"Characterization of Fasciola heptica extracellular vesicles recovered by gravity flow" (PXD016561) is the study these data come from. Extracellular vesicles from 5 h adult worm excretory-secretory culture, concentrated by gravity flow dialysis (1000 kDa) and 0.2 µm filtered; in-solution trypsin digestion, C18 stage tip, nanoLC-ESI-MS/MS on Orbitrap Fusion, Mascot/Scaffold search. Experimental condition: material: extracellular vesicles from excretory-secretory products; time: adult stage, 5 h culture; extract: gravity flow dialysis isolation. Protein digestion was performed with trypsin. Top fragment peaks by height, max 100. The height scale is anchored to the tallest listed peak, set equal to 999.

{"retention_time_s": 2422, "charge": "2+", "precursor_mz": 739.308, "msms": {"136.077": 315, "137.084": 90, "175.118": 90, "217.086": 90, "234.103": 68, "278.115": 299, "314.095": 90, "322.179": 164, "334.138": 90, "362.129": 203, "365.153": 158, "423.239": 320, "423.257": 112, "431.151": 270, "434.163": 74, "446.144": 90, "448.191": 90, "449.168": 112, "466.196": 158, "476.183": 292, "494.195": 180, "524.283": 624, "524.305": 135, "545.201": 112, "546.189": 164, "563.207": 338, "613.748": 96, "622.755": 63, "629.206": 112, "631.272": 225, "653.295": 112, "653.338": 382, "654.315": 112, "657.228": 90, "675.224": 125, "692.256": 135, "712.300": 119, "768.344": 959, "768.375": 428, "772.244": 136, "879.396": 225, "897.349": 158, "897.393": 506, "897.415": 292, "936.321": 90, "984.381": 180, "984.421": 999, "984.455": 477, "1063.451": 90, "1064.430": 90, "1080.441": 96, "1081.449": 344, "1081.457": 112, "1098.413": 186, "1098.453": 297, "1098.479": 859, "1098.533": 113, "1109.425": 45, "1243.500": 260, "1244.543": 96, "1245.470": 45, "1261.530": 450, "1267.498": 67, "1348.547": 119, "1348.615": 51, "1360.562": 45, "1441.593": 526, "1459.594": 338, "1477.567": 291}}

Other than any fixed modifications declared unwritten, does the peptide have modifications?
None to report.

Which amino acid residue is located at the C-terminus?
R = arginine.

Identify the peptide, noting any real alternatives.
ESYNSEDETTFR [near certain, 99%]

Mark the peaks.
136.077 = Y immonium, 175.118 = y(1), 278.115 = YN internal, 362.129 = b(3)-H2O, 423.239 = y(3), 466.196 = a(4), 476.183 = b(4)-H2O, 494.195 = b(4), 524.283 = y(4), 563.207 = b(5)-H2O, 622.755 = y(10)-NH3²⁺, 631.272 = y(10)²⁺, 653.338 = y(5), 692.256 = b(6)-H2O, 768.344 = y(6), 879.396 = y(7)-H2O, 897.393 = y(7), 936.321 = b(8)-H2O, 984.421 = y(8), 1080.441 = y(9)-H2O, 1081.449 = y(9)-NH3, 1098.479 = y(9), 1243.500 = y(10)-H2O, 1261.530 = y(10), 1348.547 = y(11)

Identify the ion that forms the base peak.
m/z 984.421 is labelled y(8), which refers to the last 8 residues (SEDETTFR), charge 1+.

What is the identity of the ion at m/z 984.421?
m/z 984.421 is due to y(8), that is, the last 8 residues (SEDETTFR), charge 1+.

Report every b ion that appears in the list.
b4.

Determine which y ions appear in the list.
y1, y3, y4, y5, y6, y7, y8, y9, y10 and y11.